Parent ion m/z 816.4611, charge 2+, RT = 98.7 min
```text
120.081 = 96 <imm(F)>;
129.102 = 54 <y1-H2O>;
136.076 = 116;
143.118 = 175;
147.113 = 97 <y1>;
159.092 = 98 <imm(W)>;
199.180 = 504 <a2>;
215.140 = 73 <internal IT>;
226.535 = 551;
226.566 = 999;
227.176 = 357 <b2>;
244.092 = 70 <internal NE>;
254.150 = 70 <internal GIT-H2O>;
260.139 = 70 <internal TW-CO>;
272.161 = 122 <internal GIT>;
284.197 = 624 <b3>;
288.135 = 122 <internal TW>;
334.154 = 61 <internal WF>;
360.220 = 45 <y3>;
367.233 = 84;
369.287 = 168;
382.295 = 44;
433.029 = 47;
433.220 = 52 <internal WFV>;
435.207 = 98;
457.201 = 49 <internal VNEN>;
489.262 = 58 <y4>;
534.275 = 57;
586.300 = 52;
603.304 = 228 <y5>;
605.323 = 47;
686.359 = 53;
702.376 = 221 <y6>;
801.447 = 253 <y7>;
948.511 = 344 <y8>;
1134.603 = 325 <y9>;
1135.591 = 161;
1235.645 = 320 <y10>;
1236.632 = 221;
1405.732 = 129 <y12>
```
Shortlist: {"LLGITWFVVNENVK": 0.99}
Calculated monoisotopic mass: 1630.9083 Da | Precursor error: -0.4 ppm | Matched intensity: 61% | Cleavages seen: 11 of 13 | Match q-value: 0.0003 | Protein's organism: Fervidobacterium pennivorans | Measured neutral mass: 1630.908 Da | Residues the ladder does not order: N12-V13

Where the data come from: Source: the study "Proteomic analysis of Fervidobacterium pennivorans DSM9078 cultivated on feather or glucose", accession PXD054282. In terms of species, the sample is from Fervidobacterium pennivorans DSM 9078. Experimental condition: strain: DSM 9078; genome: CP003260. Protein cleavage by trypsin. Measured on Orbitrap Exploris 480.